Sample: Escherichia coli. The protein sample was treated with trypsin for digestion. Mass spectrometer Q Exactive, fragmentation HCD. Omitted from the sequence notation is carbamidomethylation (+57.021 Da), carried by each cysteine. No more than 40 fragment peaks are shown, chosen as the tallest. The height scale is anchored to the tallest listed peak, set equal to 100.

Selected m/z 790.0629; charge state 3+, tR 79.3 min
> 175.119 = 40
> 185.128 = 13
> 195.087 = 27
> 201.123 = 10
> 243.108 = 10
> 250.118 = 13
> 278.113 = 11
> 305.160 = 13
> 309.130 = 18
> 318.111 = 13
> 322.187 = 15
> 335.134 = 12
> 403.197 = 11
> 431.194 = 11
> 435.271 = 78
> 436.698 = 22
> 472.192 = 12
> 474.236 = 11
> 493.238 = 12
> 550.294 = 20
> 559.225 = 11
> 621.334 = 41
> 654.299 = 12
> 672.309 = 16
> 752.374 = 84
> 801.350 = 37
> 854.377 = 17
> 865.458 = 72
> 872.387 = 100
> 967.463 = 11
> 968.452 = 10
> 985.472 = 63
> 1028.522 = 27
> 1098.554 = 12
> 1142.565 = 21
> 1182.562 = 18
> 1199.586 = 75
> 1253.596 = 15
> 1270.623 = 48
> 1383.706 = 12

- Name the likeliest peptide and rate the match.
  1. GHNYSLEALLAGNYLMADLFR: 0.99

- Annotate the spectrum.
  175.12	y1
322.19	y2
435.27	y3
550.29	y4
621.33	y5
752.37	y6
865.46	y7
1028.52	y8
1142.57	y9
1199.59	y10
1270.62	y11
1383.71	y12
195.09	b2
309.13	b3
472.19	b4
559.23	b5
672.31	b6
801.35	b7
872.39	b8
436.70	b8++
985.47	b9
493.24	b9++
1098.55	b10
967.46	b18++
305.16	y2-NH3
1182.56	y10-NH3
1253.60	y11-NH3
654.30	b6-H2O
854.38	b8-H2O
968.45	b9-NH3
185.13	int(AL)
201.12	int(SL)
243.11	int(AGN)
250.12	int(NY-CO)
278.11	int(NY)
318.11	int(MAD)
335.13	int(GNY)
431.19	int(LMAD)

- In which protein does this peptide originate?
  Phosphatidylserine decarboxylase proenzyme (psd, P0A8K3), residues 109 to 129.